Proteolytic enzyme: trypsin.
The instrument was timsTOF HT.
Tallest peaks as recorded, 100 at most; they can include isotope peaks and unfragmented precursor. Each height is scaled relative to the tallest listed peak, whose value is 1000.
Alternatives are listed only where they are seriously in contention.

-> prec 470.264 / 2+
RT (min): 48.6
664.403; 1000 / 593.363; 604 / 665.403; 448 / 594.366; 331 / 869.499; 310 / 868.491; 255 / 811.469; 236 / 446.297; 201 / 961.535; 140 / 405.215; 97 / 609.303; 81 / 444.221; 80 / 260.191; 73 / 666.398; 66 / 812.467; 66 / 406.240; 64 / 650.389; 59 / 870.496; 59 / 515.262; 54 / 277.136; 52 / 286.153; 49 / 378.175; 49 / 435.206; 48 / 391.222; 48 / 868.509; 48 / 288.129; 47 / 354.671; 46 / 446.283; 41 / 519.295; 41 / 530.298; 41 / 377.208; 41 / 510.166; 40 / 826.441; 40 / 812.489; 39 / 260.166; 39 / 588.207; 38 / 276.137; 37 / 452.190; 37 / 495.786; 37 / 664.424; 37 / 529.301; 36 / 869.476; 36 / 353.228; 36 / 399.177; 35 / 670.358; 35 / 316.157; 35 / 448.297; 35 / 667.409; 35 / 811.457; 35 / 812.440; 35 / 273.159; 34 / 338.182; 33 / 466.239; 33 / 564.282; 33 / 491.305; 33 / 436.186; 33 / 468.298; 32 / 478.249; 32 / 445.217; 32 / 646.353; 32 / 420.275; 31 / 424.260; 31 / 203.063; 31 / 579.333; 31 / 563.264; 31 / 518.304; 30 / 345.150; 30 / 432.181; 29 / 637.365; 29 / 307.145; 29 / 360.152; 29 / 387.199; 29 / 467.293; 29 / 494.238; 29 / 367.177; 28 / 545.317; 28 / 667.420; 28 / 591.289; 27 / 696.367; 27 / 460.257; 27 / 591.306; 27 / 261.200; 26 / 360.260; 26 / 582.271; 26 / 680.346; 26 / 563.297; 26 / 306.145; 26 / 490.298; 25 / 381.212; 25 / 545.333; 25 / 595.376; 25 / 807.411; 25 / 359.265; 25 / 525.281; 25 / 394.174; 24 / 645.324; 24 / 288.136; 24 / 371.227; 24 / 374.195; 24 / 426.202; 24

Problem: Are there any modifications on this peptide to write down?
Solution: No, none.

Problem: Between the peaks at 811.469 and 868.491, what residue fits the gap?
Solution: They sit 57.022 apart, and that matches glycine (G) (residue mass 57.021).

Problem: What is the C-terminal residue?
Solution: K (lysine).

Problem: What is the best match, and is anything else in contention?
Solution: AGFAFSVLK
How sure: firm
Lower-ranked matches: none

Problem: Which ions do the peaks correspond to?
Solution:
  276.137 b3
  288.136 int. AFS-18
  306.145 int. AFS
  359.265 y3
  405.215 int. AFSV
  406.240 y7^2
  446.297 y4
  494.238 b5
  563.264 b6-18
  593.363 y5
  594.366 y5 iso1
  664.403 y6
  665.403 y6 iso1
  680.346 b7
  811.469 y7
  812.467 y7 iso1
  868.491 y8